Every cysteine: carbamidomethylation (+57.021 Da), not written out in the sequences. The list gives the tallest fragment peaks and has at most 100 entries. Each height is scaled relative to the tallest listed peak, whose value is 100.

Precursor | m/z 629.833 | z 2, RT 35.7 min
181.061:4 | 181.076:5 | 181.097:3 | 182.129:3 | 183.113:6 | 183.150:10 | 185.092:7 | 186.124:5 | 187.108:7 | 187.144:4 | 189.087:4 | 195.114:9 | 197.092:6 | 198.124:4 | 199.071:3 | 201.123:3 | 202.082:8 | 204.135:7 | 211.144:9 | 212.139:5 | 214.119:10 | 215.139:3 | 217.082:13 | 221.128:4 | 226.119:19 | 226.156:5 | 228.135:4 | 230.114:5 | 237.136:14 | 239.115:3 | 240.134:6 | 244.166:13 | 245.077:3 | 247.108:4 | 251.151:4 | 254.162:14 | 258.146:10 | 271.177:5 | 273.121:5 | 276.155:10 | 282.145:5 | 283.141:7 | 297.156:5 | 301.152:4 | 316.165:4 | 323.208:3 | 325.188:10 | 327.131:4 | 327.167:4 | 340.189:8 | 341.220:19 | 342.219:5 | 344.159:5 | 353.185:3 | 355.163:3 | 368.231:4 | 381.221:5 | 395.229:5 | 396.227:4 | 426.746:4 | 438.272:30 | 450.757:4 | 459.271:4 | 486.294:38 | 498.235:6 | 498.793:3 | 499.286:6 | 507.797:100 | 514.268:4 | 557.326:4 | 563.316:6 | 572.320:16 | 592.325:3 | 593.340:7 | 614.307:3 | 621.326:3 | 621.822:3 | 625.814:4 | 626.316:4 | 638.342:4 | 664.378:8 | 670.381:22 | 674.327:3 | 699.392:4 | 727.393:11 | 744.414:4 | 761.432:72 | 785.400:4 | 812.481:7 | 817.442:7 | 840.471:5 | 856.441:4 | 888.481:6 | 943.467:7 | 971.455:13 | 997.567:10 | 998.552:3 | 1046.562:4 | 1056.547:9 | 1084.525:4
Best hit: DQ[Deamidated]PRPAFSAIR
Assignment confidence: 99%
Intensity explained: 38%
Precursor neutral mass: 1257.651 Da
Assignments: {"y5+": 593.340, "y6+": 664.378, "y7+": 761.432, "y7++": 381.221, "y8++": 459.271, "y9++": 507.797, "y10++": 572.320, "b2+": 245.077, "b4+": 498.235, "b9+": 971.455, "b10+": 1084.525, "y2-NH3+": 271.177, "y3-NH3+": 342.219, "y7-NH3+": 744.414, "y8-NH3++": 450.757, "y9-NH3+": 997.567, "y9-H2O++": 498.793, "y9-NH3++": 499.286, "y10-H2O++": 563.316, "a2+": 217.082, "a9+": 943.467, "a10+": 1056.547, "p-NH3++": 621.326, "int(PAF)": 316.165, "p-NH3++ 13C": 621.822}

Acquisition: The peptides result from digestion with trypsin. The peptide ions were fragmented by HCD; the mass spectrometer was Q Exactive.